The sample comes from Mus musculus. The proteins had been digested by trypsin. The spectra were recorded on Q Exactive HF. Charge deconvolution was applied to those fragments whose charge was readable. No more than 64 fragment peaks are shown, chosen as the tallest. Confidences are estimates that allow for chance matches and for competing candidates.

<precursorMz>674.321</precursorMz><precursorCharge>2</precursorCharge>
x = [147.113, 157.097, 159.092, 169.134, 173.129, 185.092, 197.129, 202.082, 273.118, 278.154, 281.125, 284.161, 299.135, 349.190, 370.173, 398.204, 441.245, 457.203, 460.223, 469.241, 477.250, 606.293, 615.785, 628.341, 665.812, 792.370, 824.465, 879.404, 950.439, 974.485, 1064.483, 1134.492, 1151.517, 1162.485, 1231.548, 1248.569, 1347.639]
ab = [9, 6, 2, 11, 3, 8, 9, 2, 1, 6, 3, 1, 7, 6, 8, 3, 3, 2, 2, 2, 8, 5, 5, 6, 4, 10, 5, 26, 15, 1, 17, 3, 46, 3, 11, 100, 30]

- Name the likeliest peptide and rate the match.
    VPSNASWEQAMK	very high, 99%

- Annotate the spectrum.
  y11 at 1248.57, y10 at 1151.52, parent at 1347.64, y7 at 879.40, y9 at 1064.48, y8 at 950.44, y11-NH3 at 1231.55, a2 at 169.13, y6 at 792.37, b2 at 197.13, y1 at 147.11, internal PSNA at 370.17, y4 at 477.25, internal PS at 185.09, internal PSN at 299.14, y2 at 278.15, internal PS-CO at 157.10, y3 at 349.19, y5 at 606.29, y11-H2O^2 at 615.79, parent-NH3^2 at 665.81, b4 at 398.20, y10-NH3 at 1134.49, a5 at 441.25, internal PSN-H2O at 281.13, y4-NH3 at 460.22, imm W at 159.09, b5 at 469.24, internal SN at 202.08, internal PSNAS at 457.20, b3 at 284.16, internal SNA at 273.12

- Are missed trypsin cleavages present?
  No, none.

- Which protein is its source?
  Pre-mRNA-processing factor 40 homolog A (Prpf40a, Q9R1C7), residues 405 to 416 (not unique: other genes encoding it, 1).

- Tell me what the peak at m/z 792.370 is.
  For m/z 792.370, the assignment is y6: the last 6 residues (WEQAMK), charge 1+.

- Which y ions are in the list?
  y1, y2, y3, y4, y5, y6, y7, y8, y9, y10 and y11.